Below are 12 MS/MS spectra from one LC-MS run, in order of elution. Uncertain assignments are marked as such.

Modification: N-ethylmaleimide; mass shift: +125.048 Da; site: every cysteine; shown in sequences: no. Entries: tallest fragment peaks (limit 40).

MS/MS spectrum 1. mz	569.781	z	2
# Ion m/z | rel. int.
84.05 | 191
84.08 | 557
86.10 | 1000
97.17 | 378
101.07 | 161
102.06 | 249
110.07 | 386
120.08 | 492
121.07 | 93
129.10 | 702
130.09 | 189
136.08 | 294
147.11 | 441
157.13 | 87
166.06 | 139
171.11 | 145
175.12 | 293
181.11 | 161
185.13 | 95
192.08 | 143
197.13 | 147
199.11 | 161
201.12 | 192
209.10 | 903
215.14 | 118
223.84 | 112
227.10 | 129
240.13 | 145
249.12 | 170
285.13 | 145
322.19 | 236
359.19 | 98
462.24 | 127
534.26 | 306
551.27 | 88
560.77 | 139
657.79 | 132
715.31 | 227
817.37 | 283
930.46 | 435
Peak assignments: 84.05 [Imm-E-H2O], 84.08 [Imm-K-NH3], 86.10 [Imm-L/I], 102.06 [Imm-E], 110.07 [Imm-H], 129.10 [y1-H2O], 130.09 [y1-NH3], 147.11 [y1], 157.13 [int IA-CO], 181.11 [a2], 185.13 [int IA], 209.10 [b2], 322.19 [b3], 534.26 [y8²⁺], 560.77 [prec-H2O²⁺], 817.37 [y6], 930.46 [y7]
Interpretation: AHIAQ[+0.9840]LCEK - 95%
Matched intensity: 61% | Cleavages seen: 4 of 8

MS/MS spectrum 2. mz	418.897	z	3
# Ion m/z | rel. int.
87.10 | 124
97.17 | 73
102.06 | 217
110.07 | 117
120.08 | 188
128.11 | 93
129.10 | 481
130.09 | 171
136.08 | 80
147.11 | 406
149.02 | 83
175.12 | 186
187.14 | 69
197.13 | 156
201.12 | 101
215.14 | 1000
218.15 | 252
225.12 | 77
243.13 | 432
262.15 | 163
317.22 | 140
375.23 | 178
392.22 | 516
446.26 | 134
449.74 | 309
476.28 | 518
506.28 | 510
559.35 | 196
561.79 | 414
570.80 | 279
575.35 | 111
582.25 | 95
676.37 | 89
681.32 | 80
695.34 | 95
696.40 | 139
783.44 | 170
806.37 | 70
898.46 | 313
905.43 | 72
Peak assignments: 102.06 [Imm-E], 110.07 [Imm-H], 129.10 [y1-H2O], 130.09 [y1-NH3], 147.11 [y1], 201.12 [y2-NH3], 215.14 [a2], 218.15 [y2], 225.12 [b2-H2O], 243.13 [b2], 317.22 [y3], 392.22 [y7²⁺], 446.26 [y4], 449.74 [y8²⁺], 506.28 [y9²⁺], 559.35 [y5], 561.79 [y10-H2O²⁺], 570.80 [y10²⁺], 695.34 [b6], 696.40 [y6], 783.44 [y7], 898.46 [y8]
Interpretation: IEIDSHIEVAK as its M+1 isotope - 99%
Matched intensity: 73% | Cleavages seen: 10 of 10

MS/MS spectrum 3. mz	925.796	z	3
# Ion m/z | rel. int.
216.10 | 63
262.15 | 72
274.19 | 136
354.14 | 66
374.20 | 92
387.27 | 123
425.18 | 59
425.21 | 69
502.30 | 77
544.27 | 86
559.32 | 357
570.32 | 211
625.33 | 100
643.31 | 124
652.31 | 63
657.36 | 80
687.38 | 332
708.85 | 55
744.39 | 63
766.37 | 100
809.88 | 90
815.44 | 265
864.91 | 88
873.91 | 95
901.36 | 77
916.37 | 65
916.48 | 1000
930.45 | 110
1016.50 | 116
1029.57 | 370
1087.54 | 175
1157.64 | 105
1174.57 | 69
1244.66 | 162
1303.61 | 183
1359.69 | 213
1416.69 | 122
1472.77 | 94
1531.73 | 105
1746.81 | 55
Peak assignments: none
Interpretation: no reliable match

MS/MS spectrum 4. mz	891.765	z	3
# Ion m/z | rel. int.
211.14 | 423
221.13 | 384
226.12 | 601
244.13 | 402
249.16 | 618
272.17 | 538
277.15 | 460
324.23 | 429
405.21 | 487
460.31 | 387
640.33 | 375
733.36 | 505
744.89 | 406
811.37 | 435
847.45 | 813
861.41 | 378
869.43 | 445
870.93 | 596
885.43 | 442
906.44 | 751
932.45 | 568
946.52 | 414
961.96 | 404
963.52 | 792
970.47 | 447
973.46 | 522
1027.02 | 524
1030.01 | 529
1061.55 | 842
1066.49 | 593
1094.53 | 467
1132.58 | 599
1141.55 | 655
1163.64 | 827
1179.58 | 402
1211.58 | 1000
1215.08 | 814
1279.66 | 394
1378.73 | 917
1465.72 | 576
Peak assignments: 226.12 [b2-H2O], 244.13 [b2], 640.33 [y11²⁺], 733.36 [b6], 847.45 [y7], 861.41 [b7], 870.93 [y15²⁺], 885.43 [prec-H2O³⁺], 906.44 [y16²⁺], 932.45 [b8], 946.52 [y8], 961.96 [y17-NH3²⁺], 970.47 [y17²⁺], 1027.02 [y18²⁺], 1061.55 [y9], 1132.58 [y10], 1141.55 [y20²⁺], 1215.08 [y21²⁺], 1279.66 [y11], 1465.72 [y13]
Interpretation: DKFNDLQAFQGEFADVSKEEQVK as its M+1 isotope - 99%
Matched intensity: 50% | Cleavages seen: 12 of 22

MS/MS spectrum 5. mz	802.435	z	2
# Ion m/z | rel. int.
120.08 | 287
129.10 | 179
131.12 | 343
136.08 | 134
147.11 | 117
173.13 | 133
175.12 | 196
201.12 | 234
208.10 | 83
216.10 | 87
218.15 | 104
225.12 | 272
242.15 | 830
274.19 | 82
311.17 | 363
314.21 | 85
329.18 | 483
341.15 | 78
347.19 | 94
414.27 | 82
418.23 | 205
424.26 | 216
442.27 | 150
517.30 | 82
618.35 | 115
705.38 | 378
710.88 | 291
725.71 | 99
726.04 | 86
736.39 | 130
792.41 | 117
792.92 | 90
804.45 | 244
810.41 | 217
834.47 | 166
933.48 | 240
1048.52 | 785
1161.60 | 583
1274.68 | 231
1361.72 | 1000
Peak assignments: 129.10 [y1-H2O], 147.11 [y1], 201.12 [y2-NH3], 216.10 [int QS], 218.15 [y2], 225.12 [b2-NH3], 242.15 [b2], 311.17 [b3-H2O], 314.21 [int SLL], 329.18 [b3], 347.19 [y3], 414.27 [a4], 418.23 [y4], 424.26 [b4-H2O], 442.27 [b4], 517.30 [y5], 618.35 [y6], 705.38 [y7], 736.39 [y14-H2O²⁺], 792.92 [prec-H2O²⁺], 804.45 [y8], 933.48 [y9], 1048.52 [y10], 1161.60 [y11], 1274.68 [y12], 1361.72 [y13]
Interpretation: IQSLLDEVSTVAEAK as its M+1 isotope - 99%
Matched intensity: 76% | Cleavages seen: 13 of 14

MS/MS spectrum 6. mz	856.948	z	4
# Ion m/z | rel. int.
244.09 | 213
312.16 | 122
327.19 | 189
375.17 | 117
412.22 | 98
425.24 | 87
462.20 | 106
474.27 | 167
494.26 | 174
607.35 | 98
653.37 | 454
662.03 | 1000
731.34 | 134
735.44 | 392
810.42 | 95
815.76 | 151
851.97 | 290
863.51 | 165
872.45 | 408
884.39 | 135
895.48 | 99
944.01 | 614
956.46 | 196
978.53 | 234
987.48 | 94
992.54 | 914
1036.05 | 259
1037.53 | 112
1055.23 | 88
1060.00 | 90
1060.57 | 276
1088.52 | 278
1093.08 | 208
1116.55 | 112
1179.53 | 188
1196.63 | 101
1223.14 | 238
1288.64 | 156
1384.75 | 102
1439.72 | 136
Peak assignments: 244.09 [b2], 375.17 [int PYN], 412.22 [int PADK], 462.20 [int PYNS], 474.27 [y7²⁺], 662.03 [y17³⁺], 815.76 [y21³⁺], 851.97 [y14²⁺], 895.48 [y15²⁺], 944.01 [y16²⁺], 978.53 [b9], 992.54 [y17²⁺], 1036.05 [y18²⁺], 1060.57 [y28³⁺], 1093.08 [y19²⁺], 1223.14 [y21²⁺], 1384.75 [y24²⁺], 1439.72 [b13]
Interpretation: NEPADKPLLPYNSPPSPLYLPGDERLQFVR as its M+2 isotope - 90%
Matched intensity: 57% | Cleavages seen: 10 of 29

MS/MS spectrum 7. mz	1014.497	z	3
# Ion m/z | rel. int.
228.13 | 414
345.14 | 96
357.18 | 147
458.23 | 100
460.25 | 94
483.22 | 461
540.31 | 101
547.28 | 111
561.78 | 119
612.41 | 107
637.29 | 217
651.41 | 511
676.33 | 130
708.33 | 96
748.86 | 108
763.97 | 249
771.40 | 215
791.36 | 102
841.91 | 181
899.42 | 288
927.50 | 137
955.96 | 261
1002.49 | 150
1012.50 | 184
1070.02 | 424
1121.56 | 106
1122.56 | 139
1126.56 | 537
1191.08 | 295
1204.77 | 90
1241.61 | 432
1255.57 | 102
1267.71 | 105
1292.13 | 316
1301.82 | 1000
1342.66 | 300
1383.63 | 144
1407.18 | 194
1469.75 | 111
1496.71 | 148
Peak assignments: 228.13 [b2], 345.14 [int NET], 357.18 [b3], 458.23 [b4], 460.25 [y4], 547.28 [y5], 676.33 [y6], 748.86 [y13²⁺], 791.36 [y7], 841.91 [y15²⁺], 899.42 [y16²⁺], 955.96 [y17²⁺], 1012.50 [y18²⁺], 1070.02 [y19²⁺], 1126.56 [y20²⁺], 1191.08 [y21²⁺], 1241.61 [y22²⁺], 1255.57 [y11], 1292.13 [y23²⁺], 1342.66 [y24²⁺], 1383.63 [y12], 1407.18 [y25²⁺], 1496.71 [y13]
Interpretation: LNETTTELDLIDSVIQQHQADESPTSR as its M+1 isotope - 99%
Matched intensity: 57% | Cleavages seen: 18 of 26

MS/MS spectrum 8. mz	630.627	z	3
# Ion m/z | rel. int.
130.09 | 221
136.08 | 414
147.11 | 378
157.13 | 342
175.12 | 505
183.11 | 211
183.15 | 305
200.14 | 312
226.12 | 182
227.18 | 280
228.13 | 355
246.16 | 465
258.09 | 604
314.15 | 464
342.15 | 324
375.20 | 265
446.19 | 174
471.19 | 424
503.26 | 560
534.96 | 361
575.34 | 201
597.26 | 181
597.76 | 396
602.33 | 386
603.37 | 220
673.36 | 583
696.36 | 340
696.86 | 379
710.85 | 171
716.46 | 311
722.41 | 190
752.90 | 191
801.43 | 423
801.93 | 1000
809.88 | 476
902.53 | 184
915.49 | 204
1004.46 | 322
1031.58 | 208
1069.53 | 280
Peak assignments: 175.12 [y1], 246.16 [y2], 314.15 [a2], 342.15 [b2], 375.20 [y3], 471.19 [b3], 503.26 [y4], 597.26 [y10²⁺], 602.33 [y5], 673.36 [y6]
Interpretation: LCELLPQLEAVQEAR, carrying an iron(III) ion in place of three protons (+52.911 Da) at an undetermined site - 90%

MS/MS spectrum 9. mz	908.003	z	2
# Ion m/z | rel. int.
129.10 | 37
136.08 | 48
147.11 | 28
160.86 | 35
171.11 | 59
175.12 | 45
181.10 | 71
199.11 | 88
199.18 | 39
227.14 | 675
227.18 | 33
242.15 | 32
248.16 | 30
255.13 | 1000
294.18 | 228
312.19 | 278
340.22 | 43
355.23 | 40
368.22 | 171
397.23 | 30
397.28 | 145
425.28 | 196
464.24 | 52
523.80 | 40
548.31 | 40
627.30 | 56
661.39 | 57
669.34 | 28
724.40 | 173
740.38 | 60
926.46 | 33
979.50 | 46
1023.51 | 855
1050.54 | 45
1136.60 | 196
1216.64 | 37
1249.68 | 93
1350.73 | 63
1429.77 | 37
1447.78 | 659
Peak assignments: 129.10 [y1-H2O], 136.08 [Imm-Y], 147.11 [y1], 171.11 [int PT-CO], 181.10 [int PT-H2O], 199.11 [int PT], 199.18 [int LL-CO], 227.14 [a2], 227.18 [int LL], 248.16 [y2], 255.13 [b2], 294.18 [int LPT-H2O], 312.19 [int LPT], 340.22 [a3], 368.22 [b3], 397.23 [int LPW], 425.28 [int LLPT], 464.24 [y4], 548.31 [b5-H2O], 627.30 [y5], 661.39 [b6-H2O], 724.40 [y12²⁺], 740.38 [y6], 926.46 [y7], 1023.51 [y8], 1136.60 [y9], 1249.68 [y10], 1350.73 [y11], 1429.77 [y12-H2O], 1447.78 [y12]
Interpretation: [+26.0157]-DLLPTLLPWLYSETK - 85%
Matched intensity: 92% | Cleavages seen: 12 of 14

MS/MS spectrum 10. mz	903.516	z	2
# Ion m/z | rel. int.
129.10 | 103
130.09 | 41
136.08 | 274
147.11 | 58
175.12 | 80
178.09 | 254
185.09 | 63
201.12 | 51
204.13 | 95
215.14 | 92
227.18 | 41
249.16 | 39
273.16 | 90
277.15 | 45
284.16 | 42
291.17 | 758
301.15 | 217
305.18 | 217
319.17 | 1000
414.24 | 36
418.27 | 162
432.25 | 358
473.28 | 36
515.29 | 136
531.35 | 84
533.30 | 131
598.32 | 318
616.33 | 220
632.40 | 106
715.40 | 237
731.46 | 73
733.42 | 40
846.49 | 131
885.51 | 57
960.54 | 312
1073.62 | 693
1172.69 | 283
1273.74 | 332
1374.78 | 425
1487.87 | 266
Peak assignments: 129.10 [y1-H2O], 130.09 [y1-NH3], 136.08 [Imm-Y], 147.11 [y1], 178.09 [a1], 201.12 [int TV], 204.13 [y2], 215.14 [int LT], 227.18 [int LL], 291.17 [a2], 301.15 [b2-H2O], 305.18 [y3], 319.17 [b2], 414.24 [b3-H2O], 418.27 [y4], 432.25 [b3], 515.29 [b4-H2O], 531.35 [y5], 533.30 [b4], 616.33 [b5-H2O], 632.40 [y6], 715.40 [b6-H2O], 731.46 [y7], 733.42 [b6], 846.49 [b7], 960.54 [b8], 1073.62 [y10], 1172.69 [y11], 1273.74 [y12], 1374.78 [y13], 1487.87 [y14]
Interpretation: [+42.0106]-YLLTTVINDVTLLTGK - 80%

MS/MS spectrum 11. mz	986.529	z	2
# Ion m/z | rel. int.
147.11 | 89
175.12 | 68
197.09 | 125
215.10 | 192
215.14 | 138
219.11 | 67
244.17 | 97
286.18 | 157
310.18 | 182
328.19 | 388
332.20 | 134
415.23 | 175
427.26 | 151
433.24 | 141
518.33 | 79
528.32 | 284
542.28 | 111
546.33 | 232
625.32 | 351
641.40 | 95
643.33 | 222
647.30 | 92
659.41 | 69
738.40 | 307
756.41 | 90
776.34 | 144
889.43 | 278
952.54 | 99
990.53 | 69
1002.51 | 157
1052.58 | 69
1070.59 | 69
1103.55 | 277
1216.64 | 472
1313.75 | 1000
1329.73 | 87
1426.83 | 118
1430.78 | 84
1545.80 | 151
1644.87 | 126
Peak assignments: 147.11 [y1], 197.09 [b2-H2O], 215.10 [b2], 215.14 [int TI], 310.18 [b3-H2O], 328.19 [b3], 427.26 [b4], 542.28 [b5], 625.32 [b6-H2O], 643.33 [b6], 647.30 [y6], 738.40 [b7-H2O], 756.41 [b7], 776.34 [y7], 889.43 [y8], 952.54 [b9-H2O], 1002.51 [y9], 1103.55 [y10], 1216.64 [y11], 1329.73 [y12], 1430.78 [y13], 1545.80 [y14], 1644.87 [y15]
Interpretation: [+26.0157]-TSIVDTIITIIEENADAK - 85%
Matched intensity: 60% | Cleavages seen: 12 of 17

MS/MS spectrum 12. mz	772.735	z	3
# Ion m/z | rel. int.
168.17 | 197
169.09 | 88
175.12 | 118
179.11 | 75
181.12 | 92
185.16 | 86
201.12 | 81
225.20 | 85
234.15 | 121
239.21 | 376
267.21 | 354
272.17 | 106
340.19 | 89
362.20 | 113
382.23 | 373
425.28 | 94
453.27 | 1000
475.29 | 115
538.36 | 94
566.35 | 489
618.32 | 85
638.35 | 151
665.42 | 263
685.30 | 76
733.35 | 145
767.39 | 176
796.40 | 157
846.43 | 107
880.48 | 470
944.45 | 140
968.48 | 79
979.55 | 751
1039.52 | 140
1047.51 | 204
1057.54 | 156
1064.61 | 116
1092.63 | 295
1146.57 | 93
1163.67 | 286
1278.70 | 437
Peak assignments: 201.12 [y2-NH3], 618.32 [y6], 685.30 [b5-H2O], 733.35 [y7], 846.43 [y8], 944.45 [b7], 1039.52 [b8-H2O], 1047.51 [y10], 1057.54 [b8], 1146.57 [y11]
Interpretation: [+26.0157]-IFTSCLQLLVNSIDANNTAK - 35%

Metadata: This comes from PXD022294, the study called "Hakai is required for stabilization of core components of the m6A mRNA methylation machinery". Sample origin: Drosophila melanogaster. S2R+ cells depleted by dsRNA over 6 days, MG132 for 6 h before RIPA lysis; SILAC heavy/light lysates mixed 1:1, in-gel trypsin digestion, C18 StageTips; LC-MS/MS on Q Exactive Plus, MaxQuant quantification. Conditions of this sample: strain: S2R+; material: cells; genotype: control knockdown (lacZ dsRNA). Proteolysis: trypsin. Precursors were fragmented using HCD; instrument: Q Exactive Plus.